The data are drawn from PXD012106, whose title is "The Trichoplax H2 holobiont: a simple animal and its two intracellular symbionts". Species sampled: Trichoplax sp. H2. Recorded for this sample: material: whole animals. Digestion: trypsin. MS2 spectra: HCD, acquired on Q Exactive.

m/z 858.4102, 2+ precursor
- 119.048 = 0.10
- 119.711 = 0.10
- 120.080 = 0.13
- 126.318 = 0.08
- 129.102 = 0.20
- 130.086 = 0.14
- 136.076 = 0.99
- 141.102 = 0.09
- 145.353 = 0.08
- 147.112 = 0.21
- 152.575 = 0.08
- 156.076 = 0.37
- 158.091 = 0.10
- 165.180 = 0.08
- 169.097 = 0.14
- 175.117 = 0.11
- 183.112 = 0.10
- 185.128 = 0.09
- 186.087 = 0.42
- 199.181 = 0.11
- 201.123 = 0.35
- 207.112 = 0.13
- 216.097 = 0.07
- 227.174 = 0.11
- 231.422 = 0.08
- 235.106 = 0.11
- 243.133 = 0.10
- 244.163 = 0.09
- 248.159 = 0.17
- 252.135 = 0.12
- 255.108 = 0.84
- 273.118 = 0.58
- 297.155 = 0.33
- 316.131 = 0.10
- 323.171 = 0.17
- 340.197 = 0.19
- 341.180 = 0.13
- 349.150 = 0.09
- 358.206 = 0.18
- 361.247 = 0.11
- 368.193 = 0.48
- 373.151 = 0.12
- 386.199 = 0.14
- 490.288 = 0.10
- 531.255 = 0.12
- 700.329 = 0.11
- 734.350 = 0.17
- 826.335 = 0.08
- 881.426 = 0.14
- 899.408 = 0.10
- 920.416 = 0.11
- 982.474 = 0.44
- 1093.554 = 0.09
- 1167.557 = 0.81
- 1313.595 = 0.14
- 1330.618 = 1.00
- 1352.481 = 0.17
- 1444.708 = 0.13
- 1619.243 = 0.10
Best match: GGASIYGQTFEDELTK [firm, 99%]
Modifications: none | Elemental formula: C75H114N18O28 | Explained intensity: 68% | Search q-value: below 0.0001
Assignments:
147.112,y1
248.159,y2
361.247,y3
490.288,y4
881.426,y7
1167.557,y10
1330.618,y11
186.087,b3
273.118,b4
386.199,b5
734.350,b8
982.474,b10
129.102,y1-H2O
130.086,y1-NH3
1313.595,y11-NH3
255.108,b4-H2O
368.193,b5-H2O
531.255,b6-H2O
158.091,a3
358.206,a5
183.112,internal SI-H2O
201.123,internal SI
216.097,internal GAS
243.133,internal EL
349.150,internal YGQ
120.080,F immonium
136.076,Y immonium